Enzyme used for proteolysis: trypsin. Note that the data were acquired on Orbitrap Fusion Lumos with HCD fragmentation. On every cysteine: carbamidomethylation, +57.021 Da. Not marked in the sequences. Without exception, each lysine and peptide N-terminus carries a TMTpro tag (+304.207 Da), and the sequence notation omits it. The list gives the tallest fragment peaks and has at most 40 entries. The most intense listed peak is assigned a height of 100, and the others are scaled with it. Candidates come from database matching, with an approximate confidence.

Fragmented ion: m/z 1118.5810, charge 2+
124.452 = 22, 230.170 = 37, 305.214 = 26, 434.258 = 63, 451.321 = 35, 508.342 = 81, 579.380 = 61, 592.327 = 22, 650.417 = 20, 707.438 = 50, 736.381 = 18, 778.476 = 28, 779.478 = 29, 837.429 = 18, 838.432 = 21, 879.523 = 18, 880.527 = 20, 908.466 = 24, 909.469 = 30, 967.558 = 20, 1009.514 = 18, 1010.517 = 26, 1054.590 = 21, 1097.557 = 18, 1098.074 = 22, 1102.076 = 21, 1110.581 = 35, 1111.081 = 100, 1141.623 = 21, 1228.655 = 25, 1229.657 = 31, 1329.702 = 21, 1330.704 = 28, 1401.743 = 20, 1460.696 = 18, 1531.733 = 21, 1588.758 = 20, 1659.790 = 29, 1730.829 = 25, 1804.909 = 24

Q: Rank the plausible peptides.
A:
- EGTGSTATSSSSTAGAAGK: firm

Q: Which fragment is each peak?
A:
mz,ion
305.21,cleaved tag
434.26,b1
451.32,y1
508.34,y2
579.38,y3
592.33,b3
650.42,y4
707.44,y5
736.38,b5
778.48,y6
837.43,b6
879.52,y7
880.53,y7 M+1
908.47,b7
1009.51,b8

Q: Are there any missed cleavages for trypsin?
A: The peptide contains none.

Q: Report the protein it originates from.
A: Eukaryotic translation initiation factor 3 subunit H (EIF3H, O15372), residues 6 to 24.

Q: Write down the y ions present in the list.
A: y1, y2, y3, y4, y5, y6 and y7.

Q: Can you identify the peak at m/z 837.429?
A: At m/z 837.429: b6, corresponding to the first 6 residues (EGTGST), charge 1+.